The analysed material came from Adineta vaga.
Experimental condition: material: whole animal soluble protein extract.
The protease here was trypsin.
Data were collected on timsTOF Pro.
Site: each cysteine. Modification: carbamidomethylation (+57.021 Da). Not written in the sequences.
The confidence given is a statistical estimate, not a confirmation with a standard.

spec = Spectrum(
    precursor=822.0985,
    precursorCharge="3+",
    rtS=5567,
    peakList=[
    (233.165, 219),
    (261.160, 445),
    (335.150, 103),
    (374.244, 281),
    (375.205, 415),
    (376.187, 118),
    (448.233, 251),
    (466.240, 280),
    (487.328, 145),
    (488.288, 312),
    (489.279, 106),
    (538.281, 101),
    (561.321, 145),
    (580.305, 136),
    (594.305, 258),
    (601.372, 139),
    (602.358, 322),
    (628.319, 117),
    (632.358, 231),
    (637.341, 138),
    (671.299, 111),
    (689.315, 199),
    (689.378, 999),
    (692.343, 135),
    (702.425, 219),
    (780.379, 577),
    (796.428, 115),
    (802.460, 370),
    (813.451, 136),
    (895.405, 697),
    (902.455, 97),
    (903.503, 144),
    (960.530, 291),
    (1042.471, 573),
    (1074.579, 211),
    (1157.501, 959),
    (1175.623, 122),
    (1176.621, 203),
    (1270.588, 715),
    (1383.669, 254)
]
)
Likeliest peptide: NIFIITGDSGTGITNGTIGALLCR - 0.99
Modified residues: only the fixed ones; Precursor mass error: -2.2 ppm; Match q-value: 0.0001; Stretches of unproven order: N1-F3, G7-I13, C23-R24
Fragment assignments: [(335.150, "y2"), (448.233, "y3"), (561.321, "y4"), (632.358, "y5"), (689.378, "y6"), (802.460, "y7"), (903.503, "y8"), (960.530, "y9"), (1074.579, "y10"), (1175.623, "y11"), (375.205, "b3"), (488.288, "b4"), (601.372, "b5"), (702.425, "b6")]
Probable second peptide in the scan: FLIIDFDWQQYR, 2+, precursor 822.42. Ions: b2 261.160, b3 374.244, y3 466.240, b4 487.328, y4 594.305, b5 602.358, y5 780.379, y6 895.405, y7 1042.471, y8 1157.501, y9 1270.588, y10 1383.669